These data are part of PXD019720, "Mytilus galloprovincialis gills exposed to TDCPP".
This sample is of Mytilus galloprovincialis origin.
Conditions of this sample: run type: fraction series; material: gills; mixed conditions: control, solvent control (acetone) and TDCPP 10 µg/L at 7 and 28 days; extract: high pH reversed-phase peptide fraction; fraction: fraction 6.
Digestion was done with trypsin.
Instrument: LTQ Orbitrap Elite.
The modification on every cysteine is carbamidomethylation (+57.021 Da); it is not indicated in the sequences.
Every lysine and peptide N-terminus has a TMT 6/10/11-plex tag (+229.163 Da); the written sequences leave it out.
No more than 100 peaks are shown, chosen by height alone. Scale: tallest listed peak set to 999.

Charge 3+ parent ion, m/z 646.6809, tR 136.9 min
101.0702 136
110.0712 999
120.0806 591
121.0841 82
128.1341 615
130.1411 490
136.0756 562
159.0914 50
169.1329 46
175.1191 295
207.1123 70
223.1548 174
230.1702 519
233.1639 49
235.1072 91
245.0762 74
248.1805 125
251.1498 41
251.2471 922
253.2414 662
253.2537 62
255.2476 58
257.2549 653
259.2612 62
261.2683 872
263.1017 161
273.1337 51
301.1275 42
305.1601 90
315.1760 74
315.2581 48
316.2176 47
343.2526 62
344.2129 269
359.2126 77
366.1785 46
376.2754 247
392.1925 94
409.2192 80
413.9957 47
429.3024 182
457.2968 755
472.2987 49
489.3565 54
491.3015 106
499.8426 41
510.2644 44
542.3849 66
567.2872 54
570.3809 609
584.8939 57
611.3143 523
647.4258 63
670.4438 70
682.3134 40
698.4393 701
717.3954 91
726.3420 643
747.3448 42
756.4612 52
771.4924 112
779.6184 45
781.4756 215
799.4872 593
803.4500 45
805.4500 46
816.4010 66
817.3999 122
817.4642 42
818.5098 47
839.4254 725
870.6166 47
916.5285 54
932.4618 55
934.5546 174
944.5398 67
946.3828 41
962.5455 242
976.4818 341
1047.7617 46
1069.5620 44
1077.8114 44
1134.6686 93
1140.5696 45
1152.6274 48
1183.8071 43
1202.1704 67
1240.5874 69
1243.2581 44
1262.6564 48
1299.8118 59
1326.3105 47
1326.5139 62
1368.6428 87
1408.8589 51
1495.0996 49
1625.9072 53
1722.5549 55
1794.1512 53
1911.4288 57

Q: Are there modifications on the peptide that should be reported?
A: No, none.

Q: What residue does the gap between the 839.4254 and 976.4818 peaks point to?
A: That is a gap of 137.0564, so it matches histidine (H) (residue mass 137.0589).

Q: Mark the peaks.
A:
  175.1191 y1 +R
  409.2192 y3 +SF
  510.2644 y4 +T
  611.3143 y5 +T
  726.3420 y6 +D
  839.4254 y7 +I
  976.4818 y8 +H
  1240.5874 y10 +TY
  1368.6428 y11 +Q
  344.2129 b1 +N
  457.2968 b2 +I
  570.3809 b3 +L
  698.4393 b4 +Q
  799.4872 b5 +T
  962.5455 b6 +Y
  305.1601 y2-NH3
  392.1925 y3-NH3
  781.4756 b5-H2O
  944.5398 b6-H2O
  316.2176 a1
  429.3024 a2
  542.3849 a3
  670.4438 a4
  771.4924 a5
  934.5546 a6
  207.1123 internal SF-CO
  223.1548 internal HI-CO
  235.1072 internal SF
  251.1498 internal HI
  273.1337 internal YH-CO
  301.1275 internal YH
  366.1785 internal HID
  101.0702 imm. Q
  110.0712 imm. H
  120.0806 imm. F
  136.0756 imm. Y
  230.1702 intact tag
  128.1341 reporter
  130.1411 reporter
  121.0841 imm. F iso1

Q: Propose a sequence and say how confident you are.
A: NILQTYHIDTTSFR, firm, 99%

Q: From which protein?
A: Apolipoprotein D (MGAL_10B054425, A0A8B6EI55), residues 166 to 179.

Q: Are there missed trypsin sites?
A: None were missed.